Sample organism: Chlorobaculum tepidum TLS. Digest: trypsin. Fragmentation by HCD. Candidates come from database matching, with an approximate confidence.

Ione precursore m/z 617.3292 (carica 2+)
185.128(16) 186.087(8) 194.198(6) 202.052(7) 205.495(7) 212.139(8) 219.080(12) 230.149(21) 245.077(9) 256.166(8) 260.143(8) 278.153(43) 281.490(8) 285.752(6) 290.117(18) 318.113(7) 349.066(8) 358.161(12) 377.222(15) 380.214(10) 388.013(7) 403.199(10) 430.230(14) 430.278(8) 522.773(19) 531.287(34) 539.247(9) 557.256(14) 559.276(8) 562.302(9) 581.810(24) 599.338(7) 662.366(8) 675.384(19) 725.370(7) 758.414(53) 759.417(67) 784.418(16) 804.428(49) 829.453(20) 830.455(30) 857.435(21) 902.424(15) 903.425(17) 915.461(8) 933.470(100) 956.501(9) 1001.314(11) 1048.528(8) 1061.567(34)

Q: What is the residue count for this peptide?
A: A total of 11 residues.

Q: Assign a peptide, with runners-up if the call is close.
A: ATKEEINAVMK (confidence 99%)

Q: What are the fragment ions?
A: internal NA at 186.087; internal TK-H2O at 212.139; internal TK at 230.149; y2-H2O at 260.143; y2 at 278.153; y3 at 377.222; b4 at 430.230; y9-NH3(2+) at 522.773; y9(2+) at 531.287; b5 at 559.276; y5 at 562.302; y10(2+) at 581.810; y6 at 675.384; y7 at 804.428; b8 at 857.435; y8-H2O at 915.461; y8 at 933.470; b9 at 956.501; y9 at 1061.567

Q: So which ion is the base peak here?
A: Ion y8 is the peak at m/z 933.470: the last 8 residues (EEINAVMK), charge 1+.